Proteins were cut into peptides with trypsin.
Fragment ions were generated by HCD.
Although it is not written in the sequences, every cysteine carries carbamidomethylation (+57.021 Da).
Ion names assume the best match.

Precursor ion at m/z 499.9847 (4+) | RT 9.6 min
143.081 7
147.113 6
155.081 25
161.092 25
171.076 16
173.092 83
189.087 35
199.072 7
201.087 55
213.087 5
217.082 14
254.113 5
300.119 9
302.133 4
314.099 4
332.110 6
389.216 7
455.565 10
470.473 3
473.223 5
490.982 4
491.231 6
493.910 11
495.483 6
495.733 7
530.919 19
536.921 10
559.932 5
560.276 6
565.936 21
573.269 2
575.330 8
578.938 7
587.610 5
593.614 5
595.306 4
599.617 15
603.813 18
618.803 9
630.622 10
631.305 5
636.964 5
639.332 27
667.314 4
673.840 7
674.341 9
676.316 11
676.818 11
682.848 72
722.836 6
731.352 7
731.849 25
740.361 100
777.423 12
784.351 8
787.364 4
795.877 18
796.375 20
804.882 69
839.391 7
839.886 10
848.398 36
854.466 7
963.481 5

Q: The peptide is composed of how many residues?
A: Its length is 19 residues.

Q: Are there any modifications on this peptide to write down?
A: No, nothing to report.

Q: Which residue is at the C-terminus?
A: Lysine, K.

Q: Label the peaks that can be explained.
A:
mz,ion
147.11,y1 +K
575.33,y5
777.42,y7 +TT
389.22,y7++
963.48,y9 +GE
603.81,y11++ +SR
639.33,y12++ +A
682.85,y13++ +S
455.57,y13+++
740.36,y14++ +D
493.91,y14+++
804.88,y15++ +E
536.92,y15+++
848.40,y16++ +S
565.94,y16+++
599.62,y17+++ +T
201.09,b2 +AE
302.13,b3 +T
595.31,y11-NH3++
673.84,y13-H2O++
674.34,y13-NH3++
731.35,y14-H2O++
731.85,y14-NH3++
795.88,y15-H2O++
796.38,y15-NH3++
839.39,y16-H2O++
839.89,y16-NH3++
173.09,a2
495.48,precursor-H2O++++
495.73,precursor-NH3++++
161.09,int TS-CO
171.08,int TS-H2O
189.09,int TS
199.07,int SE-H2O
217.08,int SE
314.10,int SED-H2O
332.11,int SED

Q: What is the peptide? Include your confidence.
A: AETSEDSASRGETTGRSQK
Confidence: 0.99
Other candidates: none

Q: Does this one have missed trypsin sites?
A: 2 missed, following R10 and R16.